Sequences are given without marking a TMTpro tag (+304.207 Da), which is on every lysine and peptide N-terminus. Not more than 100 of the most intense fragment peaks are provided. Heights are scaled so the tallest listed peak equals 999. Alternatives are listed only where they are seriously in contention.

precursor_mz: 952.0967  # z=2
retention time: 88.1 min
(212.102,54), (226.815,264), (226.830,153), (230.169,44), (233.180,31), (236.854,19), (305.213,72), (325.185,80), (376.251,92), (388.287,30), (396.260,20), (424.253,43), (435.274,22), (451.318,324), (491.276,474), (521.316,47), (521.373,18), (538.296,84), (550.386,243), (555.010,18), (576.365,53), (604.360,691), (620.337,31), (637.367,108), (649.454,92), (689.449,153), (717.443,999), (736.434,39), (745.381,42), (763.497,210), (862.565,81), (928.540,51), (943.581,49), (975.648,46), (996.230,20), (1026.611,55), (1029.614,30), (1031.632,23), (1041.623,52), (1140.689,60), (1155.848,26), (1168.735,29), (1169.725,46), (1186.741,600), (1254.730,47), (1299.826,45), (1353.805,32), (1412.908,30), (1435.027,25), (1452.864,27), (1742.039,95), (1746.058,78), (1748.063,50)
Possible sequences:
1) ADLIPNLVNVVK (confidence 0.99)
Modified residues: only the fixed ones
Monoisotopic mass: 1902.1799 Da
Share of listed intensity explained: 80%
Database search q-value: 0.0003
Organism: Bdellovibrio bacteriovorus
Precursor neutral mass: 1902.179 Da
Matched peaks:
ion	m/z
int(PN)	212.102
cleaved tag	305.213
int(IPN)	325.185
b1	376.251
int(PNLV)	424.253
y1	451.318
b2	491.276
int(PNLVN)	538.296
y2	550.386
a3	576.365
b3	604.360
int(PNLVNV)	637.367
y3	649.454
a4	689.449
b4	717.443
y4	763.497
y5	862.565
b6	928.540
precursor-NH3^2	943.581
y6	975.648
b7	1041.623
b8	1140.689
y8-NH3	1169.725
y8	1186.741
b9	1254.730
y9	1299.826
b10	1353.805
y10	1412.908
b11	1452.864

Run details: Source organism: Bdellovibrio bacteriovorus HD100. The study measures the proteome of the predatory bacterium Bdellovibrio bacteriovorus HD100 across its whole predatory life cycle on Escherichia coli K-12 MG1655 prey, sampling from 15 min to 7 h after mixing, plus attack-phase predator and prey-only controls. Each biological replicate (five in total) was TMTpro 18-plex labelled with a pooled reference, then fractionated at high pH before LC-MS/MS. Digestion: trypsin. Acquisition instrument: Orbitrap Fusion Lumos.